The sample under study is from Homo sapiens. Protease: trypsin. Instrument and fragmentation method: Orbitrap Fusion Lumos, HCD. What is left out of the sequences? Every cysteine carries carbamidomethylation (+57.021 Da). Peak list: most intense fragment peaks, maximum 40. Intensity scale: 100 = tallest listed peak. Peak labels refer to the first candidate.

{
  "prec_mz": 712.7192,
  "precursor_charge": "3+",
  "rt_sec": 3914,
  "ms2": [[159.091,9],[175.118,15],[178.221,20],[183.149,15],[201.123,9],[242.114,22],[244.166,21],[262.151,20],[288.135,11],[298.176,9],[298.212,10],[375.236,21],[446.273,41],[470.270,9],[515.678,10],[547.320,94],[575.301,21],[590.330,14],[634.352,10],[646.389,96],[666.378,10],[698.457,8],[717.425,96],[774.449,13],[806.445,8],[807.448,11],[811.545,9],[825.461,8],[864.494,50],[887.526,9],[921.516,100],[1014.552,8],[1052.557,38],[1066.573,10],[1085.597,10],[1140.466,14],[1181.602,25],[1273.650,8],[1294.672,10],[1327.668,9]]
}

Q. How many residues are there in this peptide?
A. It contains 21 residues.

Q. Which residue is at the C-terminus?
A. R = arginine.

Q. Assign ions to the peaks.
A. 175.118 (y1+ +R); 262.151 (y2+ +S); 375.236 (y3+ +I); 446.273 (y4+ +A); 547.320 (y5+ +T); 646.389 (y6+ +V); 717.425 (y7+ +A); 864.494 (y8+ +F); 921.516 (y9+ +G); 1052.557 (y10+ +M); 1181.602 (y11+ +E); 1294.672 (y12+ +L); 242.114 (b3-H2O+); 1066.573 (b11-H2O+); 201.123 (internal-IS); 298.176 (internal-PIS)

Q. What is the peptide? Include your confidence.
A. ASTPISITALEMGFAVTAISR, probability 99%

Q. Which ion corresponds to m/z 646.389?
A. You are looking at y6+ at m/z 646.389, which corresponds to the last 6 residues (VTAISR), charge 1+.